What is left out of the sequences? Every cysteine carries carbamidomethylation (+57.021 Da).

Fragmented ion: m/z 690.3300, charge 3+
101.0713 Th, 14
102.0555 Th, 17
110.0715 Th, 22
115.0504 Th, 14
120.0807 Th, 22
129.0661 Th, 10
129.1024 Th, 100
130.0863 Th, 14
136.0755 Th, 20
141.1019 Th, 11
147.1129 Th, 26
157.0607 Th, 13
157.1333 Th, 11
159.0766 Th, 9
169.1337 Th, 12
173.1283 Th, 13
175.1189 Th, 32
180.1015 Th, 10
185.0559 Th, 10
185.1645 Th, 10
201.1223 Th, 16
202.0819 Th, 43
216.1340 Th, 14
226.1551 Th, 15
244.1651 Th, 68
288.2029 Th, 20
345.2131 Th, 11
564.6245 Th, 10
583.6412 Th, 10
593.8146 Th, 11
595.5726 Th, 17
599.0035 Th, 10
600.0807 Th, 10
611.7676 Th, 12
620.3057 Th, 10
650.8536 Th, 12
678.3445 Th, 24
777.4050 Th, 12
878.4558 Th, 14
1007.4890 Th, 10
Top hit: SNTGEETSKQETVADFTPK - 90%
Theoretical neutral mass: 2067.9597 Da
Explained intensity: 53%
Cleavages seen: 7 of 18
Protein's organism: Homo sapiens
Fragment ions:
101.0713 Th, 14 "immonium Q"
102.0555 Th, 17 "immonium E"
110.0715 Th, 22 "unassigned"
115.0504 Th, 14 "unassigned"
120.0807 Th, 22 "immonium F"
129.0661 Th, 10 "unassigned"
129.1024 Th, 100 "y1-H2O"
130.0863 Th, 14 "y1-NH3"
136.0755 Th, 20 "unassigned"
141.1019 Th, 11 "unassigned"
147.1129 Th, 26 "y1"
157.0607 Th, 13 "unassigned"
157.1333 Th, 11 "unassigned"
159.0766 Th, 9 "unassigned"
169.1337 Th, 12 "unassigned"
173.1283 Th, 13 "unassigned"
175.1189 Th, 32 "unassigned"
180.1015 Th, 10 "unassigned"
185.0559 Th, 10 "b2-NH3"
185.1645 Th, 10 "unassigned"
201.1223 Th, 16 "unassigned"
202.0819 Th, 43 "b2"
216.1340 Th, 14 "unassigned"
226.1551 Th, 15 "y2-H2O"
244.1651 Th, 68 "y2"
288.2029 Th, 20 "unassigned"
345.2131 Th, 11 "y3"
564.6245 Th, 10 "unassigned"
583.6412 Th, 10 "unassigned"
593.8146 Th, 11 "unassigned"
595.5726 Th, 17 "unassigned"
599.0035 Th, 10 "unassigned"
600.0807 Th, 10 "unassigned"
611.7676 Th, 12 "unassigned"
620.3057 Th, 10 "unassigned"
650.8536 Th, 12 "unassigned"
678.3445 Th, 24 "y6"
777.4050 Th, 12 "y7"
878.4558 Th, 14 "y8"
1007.4890 Th, 10 "unassigned"

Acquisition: Sample origin: Homo sapiens. Sample details: material: peripheral blood mononuclear cells; treatment: inflammatory stimulation plus dexamethasone; extract: nuclear proteins; method: Q Exactive LC-MS/MS. Peptide fragmentation: HCD.